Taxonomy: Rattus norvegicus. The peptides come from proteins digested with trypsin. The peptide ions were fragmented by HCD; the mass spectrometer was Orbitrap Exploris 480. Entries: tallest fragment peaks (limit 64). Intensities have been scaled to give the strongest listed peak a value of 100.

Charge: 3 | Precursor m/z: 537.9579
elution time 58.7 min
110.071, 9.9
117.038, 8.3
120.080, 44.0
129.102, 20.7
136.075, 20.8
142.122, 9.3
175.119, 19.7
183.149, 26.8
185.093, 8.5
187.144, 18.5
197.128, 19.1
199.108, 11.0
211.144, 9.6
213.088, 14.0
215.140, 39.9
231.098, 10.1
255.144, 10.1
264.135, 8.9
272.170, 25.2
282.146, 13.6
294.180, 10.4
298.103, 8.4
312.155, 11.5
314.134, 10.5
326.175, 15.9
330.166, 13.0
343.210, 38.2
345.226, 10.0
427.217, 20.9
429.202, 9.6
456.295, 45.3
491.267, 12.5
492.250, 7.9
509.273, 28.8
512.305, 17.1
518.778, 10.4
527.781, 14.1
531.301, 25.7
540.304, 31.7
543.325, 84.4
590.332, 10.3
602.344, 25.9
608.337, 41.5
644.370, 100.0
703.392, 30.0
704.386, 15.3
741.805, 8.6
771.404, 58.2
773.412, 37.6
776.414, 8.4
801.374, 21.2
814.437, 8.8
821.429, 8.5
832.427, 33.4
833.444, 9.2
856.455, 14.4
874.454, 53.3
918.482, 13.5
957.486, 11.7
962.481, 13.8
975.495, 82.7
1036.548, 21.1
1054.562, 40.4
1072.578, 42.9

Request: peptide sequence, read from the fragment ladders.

The uncharged mass of the precursor at m/z 537.9579 (3+) is 1610.852 Da.

y ladder, read from the C-terminal end, beginning with water plus a proton (19.018):
y1 175.119: +156.101 = R
y2 272.170: +97.051 = P
y3 343.210: +71.040 = A
y4 456.295: +113.085 = L/I
y5 543.325: +87.030 = S
y6 644.370: +101.045 = T
y7 773.412: +129.042 = E
y8 874.454: +101.042 = T
y9 975.495: +101.041 = T
The last y ion falls 636.36 short of MH+, which corresponds to unidentified residues

b series | from N-terminus | start H+ (1.007):
b2 215.140: +214.133 = tentatively L/I + T, order unknown
b3 330.166: +115.026 = D
b4 427.217: +97.051 = P
b5 540.304: +113.087 = L/I

Given the precursor mass, the b ion at 540.304 and the y ion at 975.495 break bonds that are 97.07 apart: P

Reading, N- to C-terminus: {214.133}DPLPTTETSLAPR (unresolved stretches are given as masses). L is written for L/I.

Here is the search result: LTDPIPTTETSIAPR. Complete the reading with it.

LT weighs 214.132, for the gap of 214.133.
The whole peptide comes to 1610.852 Da, against 1610.852 measured.

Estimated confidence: 99%
Fragment assignments: 175.119 y1, 272.170 y2, 343.210 y3, 456.295 y4, 543.325 y5, 644.370 y6, 773.412 y7, 874.454 y8, 975.495 y9, 1072.578 y10, 215.140 b2, 330.166 b3, 427.217 b4, 540.304 b5, 255.144 y2-NH3, 856.455 y8-H2O, 957.486 y9-H2O, 1054.562 y10-H2O, 527.781 y10-H2O²⁺, 197.128 b2-H2O, 312.155 b3-H2O, 821.429 b8-H2O, 187.144 a2, 512.305 a5, 183.149 PI-CO internal, 185.093 DP-CO internal, 199.108 PT internal, 211.144 PI internal, 213.088 DP internal, 231.098 TE internal, 314.134 TDP internal, 429.202 PTTE internal